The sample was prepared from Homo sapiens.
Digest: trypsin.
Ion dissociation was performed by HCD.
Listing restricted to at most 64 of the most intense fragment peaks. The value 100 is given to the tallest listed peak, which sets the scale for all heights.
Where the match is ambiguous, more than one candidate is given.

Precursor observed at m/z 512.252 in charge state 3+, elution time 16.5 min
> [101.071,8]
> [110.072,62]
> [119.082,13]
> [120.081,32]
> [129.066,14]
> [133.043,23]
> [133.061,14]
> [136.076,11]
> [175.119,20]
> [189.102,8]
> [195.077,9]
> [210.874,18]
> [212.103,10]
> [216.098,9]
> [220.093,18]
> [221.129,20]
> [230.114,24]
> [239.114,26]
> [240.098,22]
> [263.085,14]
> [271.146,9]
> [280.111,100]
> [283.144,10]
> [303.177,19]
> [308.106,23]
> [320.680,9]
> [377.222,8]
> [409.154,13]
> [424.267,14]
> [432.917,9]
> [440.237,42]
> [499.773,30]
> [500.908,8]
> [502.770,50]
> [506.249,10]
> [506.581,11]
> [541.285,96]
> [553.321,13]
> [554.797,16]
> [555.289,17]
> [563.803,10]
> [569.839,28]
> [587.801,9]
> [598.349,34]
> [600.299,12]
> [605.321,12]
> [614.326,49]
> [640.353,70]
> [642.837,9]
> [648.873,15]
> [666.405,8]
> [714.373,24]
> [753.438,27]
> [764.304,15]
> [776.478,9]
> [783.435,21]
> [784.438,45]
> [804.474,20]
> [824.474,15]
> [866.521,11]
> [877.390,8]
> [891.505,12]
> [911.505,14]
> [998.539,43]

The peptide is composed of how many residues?
Peptide length = 13 residues.

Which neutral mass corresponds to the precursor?
1533.734 Da; that is (m/z − 1.00728) times 3.

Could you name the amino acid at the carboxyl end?
Arginine [R].

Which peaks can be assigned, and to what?
175.119 is y1; 303.177 is y2; 440.237 is y3; 541.285 is y4; 271.146 is y4++; 640.353 is y5; 320.680 is y5++; 753.438 is y6; 377.222 is y6++; 824.474 is y7; 911.505 is y8; 998.539 is y9; 499.773 is y9++; 563.803 is y10++; 614.326 is y11++; 308.106 is b2; 409.154 is b3; 554.797 is y10-H2O++; 555.289 is y10-NH3++; 605.321 is y11-H2O++; 764.304 is b7-H2O; 877.390 is b8-H2O; 133.043 is a1; 280.111 is a2; 506.249 is p-H2O+++; 506.581 is p-NH3+++; 212.103 is int(TQ-H2O); 216.098 is int(QS); 230.114 is int(TQ); 239.114 is int(TH); 101.071 is immonium Q; 110.072 is immonium H; 120.081 is immonium F

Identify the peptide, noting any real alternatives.
C[Carbamidomethyl]FTQSSALVTHQR (confident)

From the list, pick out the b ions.
b2 and b3.